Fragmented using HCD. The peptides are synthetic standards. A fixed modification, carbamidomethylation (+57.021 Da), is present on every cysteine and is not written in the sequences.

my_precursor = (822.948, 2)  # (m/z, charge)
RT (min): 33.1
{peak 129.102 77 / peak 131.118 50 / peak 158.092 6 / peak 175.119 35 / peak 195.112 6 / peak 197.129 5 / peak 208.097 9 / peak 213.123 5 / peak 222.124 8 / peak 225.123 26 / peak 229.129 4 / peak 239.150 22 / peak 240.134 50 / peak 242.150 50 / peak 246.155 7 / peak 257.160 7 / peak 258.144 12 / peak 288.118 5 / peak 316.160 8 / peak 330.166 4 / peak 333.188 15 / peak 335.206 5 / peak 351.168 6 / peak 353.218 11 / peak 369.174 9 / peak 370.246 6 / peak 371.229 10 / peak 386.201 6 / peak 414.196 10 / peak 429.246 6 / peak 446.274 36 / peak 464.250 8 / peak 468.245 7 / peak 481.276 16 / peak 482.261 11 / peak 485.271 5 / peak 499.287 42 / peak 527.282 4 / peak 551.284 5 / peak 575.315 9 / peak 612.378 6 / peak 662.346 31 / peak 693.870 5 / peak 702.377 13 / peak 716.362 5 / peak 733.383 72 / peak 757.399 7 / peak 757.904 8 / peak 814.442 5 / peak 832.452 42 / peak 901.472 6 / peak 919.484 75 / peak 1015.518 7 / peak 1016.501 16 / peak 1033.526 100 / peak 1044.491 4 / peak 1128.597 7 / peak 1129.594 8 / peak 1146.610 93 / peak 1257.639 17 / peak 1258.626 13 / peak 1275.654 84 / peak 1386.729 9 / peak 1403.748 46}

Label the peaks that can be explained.
y1-NH3 = 158.092 | y1 = 175.119 | b2-NH3 = 225.123 | y2-NH3 = 229.129 | internal KE-H2O = 240.134 | b2 = 242.150 | y2 = 246.155 | internal QK = 257.160 | internal KE = 258.144 | internal ASE = 288.118 | y3-NH3 = 316.160 | internal SEL = 330.166 | y3 = 333.188 | b3-NH3 = 353.218 | b3 = 370.246 | internal KEL = 371.229 | internal QKE = 386.201 | y4-NH3 = 429.246 | y4 = 446.274 | b4-H2O = 481.276 | b4-NH3 = 482.261 | internal KELN = 485.271 | b4 = 499.287 | b10-NH3++ = 527.282 | y5 = 575.315 | y6 = 662.346 | y13-NH3++ = 693.870 | y13++ = 702.377 | y7-NH3 = 716.362 | y7 = 733.383 | y14-H2O++ = 757.399 | y14-H2O++ isotope = 757.904 | prec-NH3++ = 814.442 | y8 = 832.452 | y9-H2O = 901.472 | y9 = 919.484 | y10-H2O = 1015.518 | y10-NH3 = 1016.501 | y10 = 1033.526 | y11-H2O = 1128.597 | y11-NH3 = 1129.594 | y11 = 1146.610 | y12-H2O = 1257.639 | y12-NH3 = 1258.626 | y12 = 1275.654 | y13-NH3 = 1386.729 | y13 = 1403.748

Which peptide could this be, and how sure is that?
1. LQKELNSVASELSAR (prob. 0.99)

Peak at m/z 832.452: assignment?
Identity of m/z 832.452: y8 - the last 8 residues (VASELSAR), charge 1+.

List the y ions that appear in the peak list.
y1, y2, y3, y4, y5, y6, y7, y8, y9, y10, y11, y12 and y13.

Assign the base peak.
Ion y10 is the peak at m/z 1033.526: the last 10 residues (NSVASELSAR), charge 1+.

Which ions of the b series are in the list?
b2, b3 and b4.